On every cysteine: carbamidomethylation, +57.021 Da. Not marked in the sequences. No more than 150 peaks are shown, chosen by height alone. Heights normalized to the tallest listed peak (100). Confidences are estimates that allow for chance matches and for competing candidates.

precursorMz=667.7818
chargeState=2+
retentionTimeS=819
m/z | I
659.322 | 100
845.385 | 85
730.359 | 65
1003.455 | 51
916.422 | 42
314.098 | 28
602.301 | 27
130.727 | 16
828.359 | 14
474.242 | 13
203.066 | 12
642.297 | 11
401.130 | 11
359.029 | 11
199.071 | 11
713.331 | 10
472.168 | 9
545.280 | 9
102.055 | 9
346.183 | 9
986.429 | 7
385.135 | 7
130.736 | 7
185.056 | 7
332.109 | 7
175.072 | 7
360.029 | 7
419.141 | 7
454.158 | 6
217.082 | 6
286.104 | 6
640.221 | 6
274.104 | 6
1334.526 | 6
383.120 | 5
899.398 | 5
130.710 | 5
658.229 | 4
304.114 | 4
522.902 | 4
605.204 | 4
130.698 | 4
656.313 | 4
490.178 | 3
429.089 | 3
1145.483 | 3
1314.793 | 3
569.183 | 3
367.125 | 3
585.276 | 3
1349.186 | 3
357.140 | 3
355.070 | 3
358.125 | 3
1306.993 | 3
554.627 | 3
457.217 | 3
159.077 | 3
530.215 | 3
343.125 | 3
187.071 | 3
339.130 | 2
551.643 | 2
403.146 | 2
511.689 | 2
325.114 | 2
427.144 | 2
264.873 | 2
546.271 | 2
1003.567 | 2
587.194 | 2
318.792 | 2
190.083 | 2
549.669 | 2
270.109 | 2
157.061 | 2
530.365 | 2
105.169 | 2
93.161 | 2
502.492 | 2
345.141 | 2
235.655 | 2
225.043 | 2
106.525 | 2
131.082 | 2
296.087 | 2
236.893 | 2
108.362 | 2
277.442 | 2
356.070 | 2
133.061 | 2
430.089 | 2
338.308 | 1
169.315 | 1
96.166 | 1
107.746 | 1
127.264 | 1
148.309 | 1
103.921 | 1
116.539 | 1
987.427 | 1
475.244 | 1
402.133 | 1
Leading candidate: DSESADAGGAQRGN
Certainty: 99%
Molecular formula: C49H79N19O25 | Share of listed intensity explained: 77% | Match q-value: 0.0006 | From protein: Sorting nexin-9 (SNX9, Q9Y5X1) | Location: 180-193 | Neutral mass: 1333.549 Da
Assignments:
* 102.055 = imm(E)
* 131.082 = internal-SA-28
* 133.061 = y1
* 159.077 = internal-SA
* 175.072 = a2
* 185.056 = b2-18
* 187.071 = internal-AD
* 190.083 = y2
* 199.071 = internal-SE-18
* 203.066 = b2
* 217.082 = internal-SE
* 274.104 = internal-SAD
* 304.114 = a3
* 314.098 = b3-18
* 332.109 = b3
* 345.141 = internal-SADA
* 346.183 = y3
* 401.130 = b4-18
* 402.133 = b4-18+i
* 403.146 = internal-ESAD
* 419.141 = b4
* 457.217 = y4-17
* 472.168 = b5-18
* 474.242 = y4
* 475.244 = y4+i
* 490.178 = b5
* 545.280 = y5
* 585.276 = y6-17
* 587.194 = b6-18
* 602.301 = y6
* 605.204 = b6
* 642.297 = y7-17
* 658.229 = b7-18
* 659.322 = y7
* 713.331 = y8-17
* 730.359 = y8
* 828.359 = y9-17
* 845.385 = y9
* 899.398 = y10-17
* 916.422 = y10
* 986.429 = y11-17
* 987.427 = y11-17+i
* 1003.455 = y11
* 1145.483 = b12

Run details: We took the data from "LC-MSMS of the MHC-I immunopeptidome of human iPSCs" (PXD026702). The origin of the sample is Homo sapiens. Sample conditions: strain: Fibro-iPSC; material: cells; treatment: untreated; extract: MHC class I immunoprecipitation (W6/32). These are peptides measured without any protease digest. Measured on Q Exactive HF.